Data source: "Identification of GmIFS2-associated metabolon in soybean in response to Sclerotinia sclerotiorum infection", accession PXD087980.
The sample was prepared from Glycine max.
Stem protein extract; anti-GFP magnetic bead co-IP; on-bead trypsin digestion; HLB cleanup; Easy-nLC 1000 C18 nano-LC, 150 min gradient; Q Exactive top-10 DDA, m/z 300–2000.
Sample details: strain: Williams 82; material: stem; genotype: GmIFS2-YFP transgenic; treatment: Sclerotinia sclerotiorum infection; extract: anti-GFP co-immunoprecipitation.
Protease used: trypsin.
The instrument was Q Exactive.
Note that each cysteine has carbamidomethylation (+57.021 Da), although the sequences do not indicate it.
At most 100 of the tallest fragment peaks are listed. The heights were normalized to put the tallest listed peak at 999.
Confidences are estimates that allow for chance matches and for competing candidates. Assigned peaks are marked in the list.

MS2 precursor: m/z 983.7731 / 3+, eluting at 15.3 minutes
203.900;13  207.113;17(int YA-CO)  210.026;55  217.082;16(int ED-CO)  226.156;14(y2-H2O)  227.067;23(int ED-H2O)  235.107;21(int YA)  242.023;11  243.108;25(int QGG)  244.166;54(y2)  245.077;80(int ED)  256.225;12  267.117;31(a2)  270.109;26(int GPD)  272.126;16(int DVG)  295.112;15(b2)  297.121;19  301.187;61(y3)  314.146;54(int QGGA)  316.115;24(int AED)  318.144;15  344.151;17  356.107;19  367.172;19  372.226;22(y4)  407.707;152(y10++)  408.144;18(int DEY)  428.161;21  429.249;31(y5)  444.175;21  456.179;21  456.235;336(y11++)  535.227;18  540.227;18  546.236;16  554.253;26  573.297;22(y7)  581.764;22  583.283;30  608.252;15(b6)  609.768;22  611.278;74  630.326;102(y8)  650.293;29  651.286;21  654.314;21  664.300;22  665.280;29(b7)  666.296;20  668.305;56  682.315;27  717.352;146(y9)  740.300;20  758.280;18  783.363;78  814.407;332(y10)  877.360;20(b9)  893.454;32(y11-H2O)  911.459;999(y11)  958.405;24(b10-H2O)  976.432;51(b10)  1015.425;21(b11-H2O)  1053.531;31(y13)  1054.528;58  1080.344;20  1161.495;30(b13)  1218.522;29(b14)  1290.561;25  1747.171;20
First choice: MYQGGAGPDVGGAGAAEDEYAAPPSGGSGAGPK, probability 0.99
Theoretical neutral mass: 2948.2883 Da
Explained intensity: 76%
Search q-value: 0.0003
Protein match: Uncharacterized protein (LOC100798307, A0A0R0KKU3)
Protein's organism: Glycine max
Order not shown by the fragments: M1-Y2, Q3-A6, P8-D9, G11-A13, A15-Y20, G27-S28, P32-K33